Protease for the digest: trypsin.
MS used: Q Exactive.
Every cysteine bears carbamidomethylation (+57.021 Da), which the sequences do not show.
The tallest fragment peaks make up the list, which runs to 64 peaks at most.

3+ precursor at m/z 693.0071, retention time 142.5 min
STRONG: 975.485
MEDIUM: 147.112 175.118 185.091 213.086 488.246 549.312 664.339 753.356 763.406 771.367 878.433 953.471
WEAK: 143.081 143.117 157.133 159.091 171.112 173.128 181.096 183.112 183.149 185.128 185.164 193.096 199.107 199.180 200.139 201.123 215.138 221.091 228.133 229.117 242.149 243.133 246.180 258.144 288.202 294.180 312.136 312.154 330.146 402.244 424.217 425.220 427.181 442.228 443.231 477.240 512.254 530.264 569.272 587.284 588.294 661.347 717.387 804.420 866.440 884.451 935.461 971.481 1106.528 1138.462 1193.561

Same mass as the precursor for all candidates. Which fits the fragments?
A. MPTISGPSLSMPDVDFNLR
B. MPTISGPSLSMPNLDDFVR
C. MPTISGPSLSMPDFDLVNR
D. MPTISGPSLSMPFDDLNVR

The peptide is MPTISGPSLSMPDVDFNLR (A). The b and y ion matches total 18 for A, 13 for B, 14 for C and 13 for D.

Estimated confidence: 99%
Fragment annotation: 175.118 -> y(1) +R | 288.202 -> y(2) +L | 402.244 -> y(3) +N | 549.312 -> y(4) +F | 664.339 -> y(5) +D | 763.406 -> y(6) +V | 878.433 -> y(7) +D | 975.485 -> y(8) +P | 488.246 -> y(8) 2+ | 1106.528 -> y(9) +M | 1193.561 -> y(10) +S | 330.146 -> b(3) +MPT | 443.231 -> b(4) +I | 530.264 -> b(5) +S | 587.284 -> b(6) +G | 771.367 -> b(8) +PS | 884.451 -> b(9) +L | 971.481 -> b(10) +S | 312.136 -> b(3)-H2O | 425.220 -> b(4)-H2O | 512.254 -> b(5)-H2O | 569.272 -> b(6)-H2O | 753.356 -> b(8)-H2O | 866.440 -> b(9)-H2O | 953.471 -> b(10)-H2O | 171.112 -> internal PT-CO | 173.128 -> internal IS-CO | 181.096 -> internal PT-H2O | 183.112 -> internal IS-H2O | 185.091 -> internal PS | 199.107 -> internal PT | 200.139 -> internal NL-CO | 201.123 -> internal IS | 213.086 -> internal PD | 215.138 -> internal TI | 228.133 -> internal NL | 258.144 -> internal ISG | 312.154 -> internal PDV | 427.181 -> internal PDVD